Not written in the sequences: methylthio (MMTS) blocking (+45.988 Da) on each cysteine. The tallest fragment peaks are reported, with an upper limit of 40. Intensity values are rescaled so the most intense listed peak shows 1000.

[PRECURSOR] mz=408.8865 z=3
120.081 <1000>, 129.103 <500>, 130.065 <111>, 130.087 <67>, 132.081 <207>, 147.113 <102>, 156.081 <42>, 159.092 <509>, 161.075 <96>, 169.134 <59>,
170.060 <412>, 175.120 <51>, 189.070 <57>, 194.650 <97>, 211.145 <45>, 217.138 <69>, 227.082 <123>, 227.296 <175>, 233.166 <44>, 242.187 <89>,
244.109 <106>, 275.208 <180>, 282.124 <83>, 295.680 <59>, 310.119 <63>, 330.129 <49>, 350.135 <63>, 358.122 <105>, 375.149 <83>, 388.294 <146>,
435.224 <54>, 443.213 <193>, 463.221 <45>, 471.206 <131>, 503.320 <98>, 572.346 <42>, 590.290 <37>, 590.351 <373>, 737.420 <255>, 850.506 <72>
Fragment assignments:
120.081	immonium F
159.092	immonium W
129.103	y1-H2O
590.351	y5
737.420	y6
275.208	y2
388.294	y3
244.109	b2
147.113	y1
503.320	y4
194.650	y3^2
161.075	int. GM-CO
242.187	int. IK
375.149	b3
850.506	y7
130.087	y1-NH3
350.135	int. FSD
295.680	y5^2
189.070	int. GM
463.221	int. IFSD
572.346	y5-H2O
Match: WGMIFSDIKK (near certain)
Mods: none; Chemical formula: C58H89N13O14S; Monoisotopic mass: 1223.6373 Da; Error: +0.3 ppm; Bonds covered: 8 of 9; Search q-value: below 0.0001; Precursor neutral mass: 1223.638 Da; Order not fixed by the main ion series: W1-G2

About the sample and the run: Sample origin: Arabidopsis thaliana. Sample details: strain: Col-0; material: seedlings, 7-day-old; extract: streptavidin pull-down of biotinylated proteins, on-bead trypsin digest. Peptides were generated by digestion with trypsin. Peptides were fragmented with HCD and the spectra were recorded on Orbitrap Exploris 480.